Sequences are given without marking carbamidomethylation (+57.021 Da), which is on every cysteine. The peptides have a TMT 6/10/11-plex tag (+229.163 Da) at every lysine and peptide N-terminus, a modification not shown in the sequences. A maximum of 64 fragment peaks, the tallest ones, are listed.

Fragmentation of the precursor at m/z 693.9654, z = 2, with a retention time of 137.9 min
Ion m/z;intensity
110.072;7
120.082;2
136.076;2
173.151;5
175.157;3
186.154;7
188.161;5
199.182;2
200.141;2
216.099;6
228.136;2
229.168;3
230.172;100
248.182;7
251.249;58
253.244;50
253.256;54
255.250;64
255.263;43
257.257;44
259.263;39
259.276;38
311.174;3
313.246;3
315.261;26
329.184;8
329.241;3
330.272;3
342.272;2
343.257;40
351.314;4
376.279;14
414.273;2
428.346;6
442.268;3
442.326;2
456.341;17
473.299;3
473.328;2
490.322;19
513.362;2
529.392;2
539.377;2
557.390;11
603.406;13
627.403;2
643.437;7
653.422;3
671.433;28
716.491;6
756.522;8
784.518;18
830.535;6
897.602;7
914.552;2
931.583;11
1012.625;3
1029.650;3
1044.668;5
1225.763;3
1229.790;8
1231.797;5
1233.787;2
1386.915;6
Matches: {"LITNLINK": "99%"}
PTMs: only the fixed ones
Calculated mass: 1385.9012 Da
Precursor mass error: +10.9 ppm
Explained intensity: 43%
Cleavages seen: 7 of 7
Protein: Vitellogenin domain-containing protein (MGAL_10B076141, A0A8B6HLJ4)
Protein's organism: Mytilus galloprovincialis
Assigned peaks:
230.172 cleaved tag
311.174 internal ITN-H2O
315.261 a1
329.184 internal ITN
343.257 b1
376.279 y1
428.346 a2
442.268 internal ITNL
456.341 b2
473.299 y2-NH3
490.322 y2
529.392 a3
539.377 b3-H2O
557.390 b3
603.406 y3
643.437 a4
653.422 b4-H2O
671.433 b4
716.491 y4
756.522 a5
784.518 b5
830.535 y5
897.602 b6
914.552 y6-NH3
931.583 y6
1044.668 y7
1386.915 precursor

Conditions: Organism: Mytilus galloprovincialis. The sample was digested using trypsin. Acquired on LTQ Orbitrap Elite.